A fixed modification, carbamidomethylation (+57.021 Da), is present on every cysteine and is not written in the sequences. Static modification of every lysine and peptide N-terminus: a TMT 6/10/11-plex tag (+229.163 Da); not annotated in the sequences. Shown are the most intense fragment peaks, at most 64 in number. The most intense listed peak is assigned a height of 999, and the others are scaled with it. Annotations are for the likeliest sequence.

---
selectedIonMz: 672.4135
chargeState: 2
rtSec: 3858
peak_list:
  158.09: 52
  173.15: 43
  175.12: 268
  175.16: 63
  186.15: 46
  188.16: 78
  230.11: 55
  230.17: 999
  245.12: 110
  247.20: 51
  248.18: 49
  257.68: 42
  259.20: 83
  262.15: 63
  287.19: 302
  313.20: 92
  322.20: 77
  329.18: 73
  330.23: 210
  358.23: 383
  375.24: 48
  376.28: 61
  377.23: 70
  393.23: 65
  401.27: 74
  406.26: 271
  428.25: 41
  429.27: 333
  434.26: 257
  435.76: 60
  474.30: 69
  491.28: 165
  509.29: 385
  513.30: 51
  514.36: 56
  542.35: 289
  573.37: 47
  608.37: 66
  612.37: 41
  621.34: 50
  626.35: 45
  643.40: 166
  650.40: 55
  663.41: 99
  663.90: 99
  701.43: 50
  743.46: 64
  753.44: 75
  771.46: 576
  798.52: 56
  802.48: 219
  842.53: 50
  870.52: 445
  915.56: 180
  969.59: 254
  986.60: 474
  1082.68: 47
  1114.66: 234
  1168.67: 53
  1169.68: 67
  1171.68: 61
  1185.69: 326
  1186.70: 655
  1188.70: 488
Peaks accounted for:
| m/z | ion |
|---|---|
| 175.12 | y1 |
| 262.15 | y2 |
| 375.24 | y3 |
| 474.30 | y4 |
| 573.37 | y5 |
| 287.19 | y5 2+ |
| 701.43 | y6 |
| 802.48 | y7 |
| 915.56 | y8 |
| 986.60 | y9 |
| 358.23 | b1 |
| 429.27 | b2 |
| 542.35 | b3 |
| 643.40 | b4 |
| 771.46 | b5 |
| 870.52 | b6 |
| 969.59 | b7 |
| 1082.68 | b8 |
| 158.09 | y1-NH3 |
| 245.12 | y2-NH3 |
| 393.23 | y7-NH3 2+ |
| 753.44 | b5-H2O |
| 330.23 | a1 |
| 401.27 | a2 |
| 514.36 | a3 |
| 743.46 | a5 |
| 842.53 | a6 |
| 663.41 | precursor-H2O 2+ |
| 663.90 | precursor-NH3 2+ |
| 230.11 | int TQ |
| 329.18 | int TQV |
| 428.25 | int TQVV |
| 230.17 | intact tag |
Interpretation: QAITQVVISR
Estimated confidence: 0.99
Formula: C56[13C]4H107N16[15N]O17
Share of listed intensity explained: 60%
Cleavages seen: 9 of 9
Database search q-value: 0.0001
Source protein: Sideroflexin-1 (Sfxn1, Q99JR1)
Protein positions: 224-233
Organism: Mus musculus
Measured neutral mass: 1342.812 Da
Order not shown by the fragments: none

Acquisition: The analysed material came from Mus musculus. Digestion protease: trypsin. Tandem mass spectra were obtained on Orbitrap Fusion Lumos by means of HCD fragmentation.